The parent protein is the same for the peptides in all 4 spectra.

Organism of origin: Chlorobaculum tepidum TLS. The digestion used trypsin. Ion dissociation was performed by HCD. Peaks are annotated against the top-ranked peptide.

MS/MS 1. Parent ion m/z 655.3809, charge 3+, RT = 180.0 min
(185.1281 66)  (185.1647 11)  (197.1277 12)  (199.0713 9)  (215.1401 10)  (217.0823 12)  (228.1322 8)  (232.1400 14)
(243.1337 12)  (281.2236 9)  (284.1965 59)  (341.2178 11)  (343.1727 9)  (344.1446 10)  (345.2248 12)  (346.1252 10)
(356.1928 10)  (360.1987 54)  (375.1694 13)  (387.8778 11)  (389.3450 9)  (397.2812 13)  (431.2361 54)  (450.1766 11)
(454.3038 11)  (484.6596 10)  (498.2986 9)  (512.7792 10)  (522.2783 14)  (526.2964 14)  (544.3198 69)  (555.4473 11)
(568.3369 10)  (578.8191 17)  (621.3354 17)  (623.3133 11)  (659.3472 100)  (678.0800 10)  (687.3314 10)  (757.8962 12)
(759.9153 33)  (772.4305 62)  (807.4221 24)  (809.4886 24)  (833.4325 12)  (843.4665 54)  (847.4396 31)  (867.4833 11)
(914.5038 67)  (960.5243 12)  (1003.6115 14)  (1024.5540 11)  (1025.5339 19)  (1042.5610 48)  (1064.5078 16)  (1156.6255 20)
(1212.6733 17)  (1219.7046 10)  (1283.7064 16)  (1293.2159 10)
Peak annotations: b2 185.1281, int(IGG) 228.1322, y2 232.1400, b3 284.1965, y4-17 343.1727, y4 360.1987, b4 397.2812, y5 431.2361, b5 454.3038, y11-18^2 512.7792, y6 544.3198, y7 659.3472, y8 772.4305, b10 809.4886, y9 843.4665, y10 914.5038, y11-18 1024.5540, y11-17 1025.5339, y11 1042.5610, y13 1212.6733, y14 1283.7064
Peptide: ALVIGGGIAGIQAALDIAGAGR
P(correct): 99%

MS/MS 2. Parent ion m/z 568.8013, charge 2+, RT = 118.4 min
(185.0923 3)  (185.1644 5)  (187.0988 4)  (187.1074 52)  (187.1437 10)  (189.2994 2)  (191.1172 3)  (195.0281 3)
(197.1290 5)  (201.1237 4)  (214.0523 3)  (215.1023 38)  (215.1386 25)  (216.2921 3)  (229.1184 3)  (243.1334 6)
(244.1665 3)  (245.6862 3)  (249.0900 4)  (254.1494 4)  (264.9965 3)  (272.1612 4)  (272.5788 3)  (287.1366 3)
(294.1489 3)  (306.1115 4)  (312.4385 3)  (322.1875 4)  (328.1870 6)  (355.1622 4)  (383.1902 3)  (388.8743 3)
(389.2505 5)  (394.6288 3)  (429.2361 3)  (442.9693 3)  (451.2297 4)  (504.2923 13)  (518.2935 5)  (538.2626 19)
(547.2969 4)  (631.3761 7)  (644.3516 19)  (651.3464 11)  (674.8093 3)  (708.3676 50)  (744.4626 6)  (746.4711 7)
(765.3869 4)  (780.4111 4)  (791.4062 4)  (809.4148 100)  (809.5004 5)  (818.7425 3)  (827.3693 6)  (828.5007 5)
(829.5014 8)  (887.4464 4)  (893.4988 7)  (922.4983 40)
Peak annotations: a2 187.1074, int(IT-28) 187.1437, int(IT-18) 197.1290, int(LS) 201.1237, b2 215.1023, int(IT) 215.1386, int(ITG-18) 254.1494, int(ITG) 272.1612, y2-17 287.1366, b3 328.1870, b4 429.2361, y3 451.2297, y4 538.2626, y5 651.3464, y6 708.3676, y7-18 791.4062, y7 809.4148, y8 922.4983
Peptide: DVITGLSFER
P(correct): 99%
Another precursor seems to contribute: LEM[Oxidation]LLETLR/2 at m/z 567.31, with b2 243.1334, y3 389.2505, y4 518.2935, y5 631.3761, y6 744.4626

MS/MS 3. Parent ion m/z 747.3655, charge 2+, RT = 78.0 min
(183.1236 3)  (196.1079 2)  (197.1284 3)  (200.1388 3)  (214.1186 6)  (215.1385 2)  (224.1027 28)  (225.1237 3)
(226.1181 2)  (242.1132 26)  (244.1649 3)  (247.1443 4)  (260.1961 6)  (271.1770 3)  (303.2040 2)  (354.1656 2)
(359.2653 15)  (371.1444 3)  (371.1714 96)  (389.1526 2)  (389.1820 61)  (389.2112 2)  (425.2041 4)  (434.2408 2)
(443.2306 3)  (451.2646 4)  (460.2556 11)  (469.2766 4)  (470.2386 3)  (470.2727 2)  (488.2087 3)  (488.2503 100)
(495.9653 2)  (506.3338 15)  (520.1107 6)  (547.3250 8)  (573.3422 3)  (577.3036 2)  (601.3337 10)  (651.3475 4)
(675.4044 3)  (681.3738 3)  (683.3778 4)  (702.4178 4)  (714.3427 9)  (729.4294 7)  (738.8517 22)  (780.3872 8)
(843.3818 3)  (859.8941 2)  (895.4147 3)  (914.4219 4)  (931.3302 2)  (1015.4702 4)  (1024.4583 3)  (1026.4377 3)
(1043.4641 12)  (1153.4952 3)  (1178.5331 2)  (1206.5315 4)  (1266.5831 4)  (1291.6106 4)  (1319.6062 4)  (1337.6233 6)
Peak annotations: y2-17 271.1770, y3-17 434.2408, y3 451.2646, b4 470.2727, y5 651.3475, b6 714.3427, precursor-17^2 738.8517, y6 780.3872, b7 843.3818, y7 895.4147, b8 914.4219, a9 1015.4702, y8 1024.4583, b9-17 1026.4377, b9 1043.4641, y9 1153.4952, a10 1178.5331, b10 1206.5315, y10 1266.5831, a11 1291.6106, b11 1319.6062, y11 1337.6233
Peptide: RAIEEDEAEYLR
P(correct): 99%

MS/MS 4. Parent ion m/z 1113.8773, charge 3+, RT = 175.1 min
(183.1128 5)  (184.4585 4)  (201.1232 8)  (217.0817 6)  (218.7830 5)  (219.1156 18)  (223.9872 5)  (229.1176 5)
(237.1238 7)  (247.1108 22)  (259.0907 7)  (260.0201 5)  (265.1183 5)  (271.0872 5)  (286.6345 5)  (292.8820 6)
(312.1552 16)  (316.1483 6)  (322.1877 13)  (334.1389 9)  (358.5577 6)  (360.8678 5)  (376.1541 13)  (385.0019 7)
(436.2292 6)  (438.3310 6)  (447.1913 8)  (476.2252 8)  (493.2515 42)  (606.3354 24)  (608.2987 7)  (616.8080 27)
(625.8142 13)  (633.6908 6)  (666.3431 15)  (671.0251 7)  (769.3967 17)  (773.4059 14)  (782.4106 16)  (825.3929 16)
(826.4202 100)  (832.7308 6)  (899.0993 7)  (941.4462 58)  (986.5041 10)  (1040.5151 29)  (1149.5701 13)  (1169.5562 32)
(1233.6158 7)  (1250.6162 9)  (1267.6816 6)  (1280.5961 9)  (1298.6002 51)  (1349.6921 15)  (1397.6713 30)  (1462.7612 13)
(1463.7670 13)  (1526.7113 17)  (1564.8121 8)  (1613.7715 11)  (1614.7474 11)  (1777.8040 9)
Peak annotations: b2-64 183.1128, int(TV) 201.1232, int(SE) 217.0817, a2 219.1156, int(VE) 229.1176, int(TY-28) 237.1238, b2 247.1108, int(EE) 259.0907, int(TY) 265.1183, b3-64 312.1552, int(SEV) 316.1483, y2 322.1877, b3 376.1541, y3 436.2292, b4 447.1913, y4-17 476.2252, y4 493.2515, y5 606.3354, b11-18^2 616.8080, b11^2 625.8142, b12-18^2 666.3431, y6 769.3967, b14-18^2 773.4059, b14^2 782.4106, b7 825.3929, y7 826.4202, y8 941.4462, y9 1040.5151, b10 1149.5701, y10 1169.5562, b11 1250.6162, y11-18 1280.5961, y11 1298.6002, b12 1349.6921, y12 1397.6713, b13 1462.7612, b13+i 1463.7670, y13 1526.7113
Peptide: M[Oxidation]VEAIQHPNITVLTYSEVEEVDGYIGNFR
P(correct): 99%

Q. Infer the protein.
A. Heterodisulfide reductase, subunit A (hdrA-2, Q8KD11).

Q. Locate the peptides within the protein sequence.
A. ALVIGGGIAGIQAALDIAGAGR (154-175), MVEAIQHPNITVLTYSEVEEVDGYIGNFR (211-239), DVITGLSFER (363-372), RAIEEDEAEYLR (458-469).

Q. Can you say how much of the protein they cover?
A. 73 of 668 residues; coverage 11%.